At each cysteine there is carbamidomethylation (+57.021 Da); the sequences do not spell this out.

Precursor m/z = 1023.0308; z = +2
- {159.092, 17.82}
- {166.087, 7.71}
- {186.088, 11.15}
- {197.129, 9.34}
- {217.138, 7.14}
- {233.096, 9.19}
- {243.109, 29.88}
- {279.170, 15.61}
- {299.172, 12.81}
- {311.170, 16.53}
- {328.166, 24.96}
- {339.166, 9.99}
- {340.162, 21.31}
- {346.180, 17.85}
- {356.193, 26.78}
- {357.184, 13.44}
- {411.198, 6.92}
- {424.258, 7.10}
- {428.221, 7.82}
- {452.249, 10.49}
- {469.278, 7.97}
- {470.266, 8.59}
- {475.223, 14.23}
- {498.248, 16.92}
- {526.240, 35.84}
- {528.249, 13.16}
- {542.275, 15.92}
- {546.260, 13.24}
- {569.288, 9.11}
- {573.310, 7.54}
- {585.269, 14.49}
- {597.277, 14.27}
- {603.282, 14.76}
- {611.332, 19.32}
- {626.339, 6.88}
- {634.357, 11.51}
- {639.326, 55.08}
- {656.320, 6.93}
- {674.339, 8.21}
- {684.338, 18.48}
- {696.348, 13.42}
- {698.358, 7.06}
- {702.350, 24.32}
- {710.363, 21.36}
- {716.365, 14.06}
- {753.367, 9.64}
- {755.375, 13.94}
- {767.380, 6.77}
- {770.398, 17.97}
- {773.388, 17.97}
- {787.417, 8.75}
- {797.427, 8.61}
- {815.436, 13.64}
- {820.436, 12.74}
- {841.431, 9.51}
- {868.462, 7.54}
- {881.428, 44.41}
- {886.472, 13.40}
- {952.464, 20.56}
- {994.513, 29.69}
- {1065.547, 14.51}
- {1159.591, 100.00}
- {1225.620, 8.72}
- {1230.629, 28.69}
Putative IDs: {"ITMIEAGVAPGGGAWLGGQLF": 0.90}
Formula: C94H145N23O26S | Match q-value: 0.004 | Protein: Thiazole biosynthetic enzyme (SMACR_06409, A0A8S8ZIK3) | Measured neutral mass: 2044.047 Da | Cleavage: one end was not made by the enzyme
Assigned peaks:
Imm-W: 159.092
y1: 166.087
internal GGA: 186.088
b2-H2O: 197.129
internal GGQ: 243.109
y2: 279.170
internal GQL: 299.172
b3-H2O: 328.166
internal PGGGA: 340.162
b3: 346.180
internal LGGQ: 356.193
internal TMIE: 475.223
internal PGGGAW: 526.240
y6: 634.357
b7-H2O: 698.358
b7: 716.365
b8-H2O: 797.427
b8: 815.436
y7: 820.436
b9-H2O: 868.462
b9: 886.472
y12: 1159.591
b14: 1225.620
y13: 1230.629

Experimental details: Organism(s): Sordaria macrospora. Sample conditions: material: mycelium; medium: Sordaria Westergaard's medium with 50 nM biotin and 40 mg/L arginine; time: 4 days growth; treatment: biotin boost 10 µM, 30 min; extract: biotin affinity purification (Strep-Tactin). Digestion enzyme: trypsin. Mass spectrometer used: Q Exactive HF. Fragment m/z values are singly charged equivalents where a charge could be assigned, and as recorded otherwise.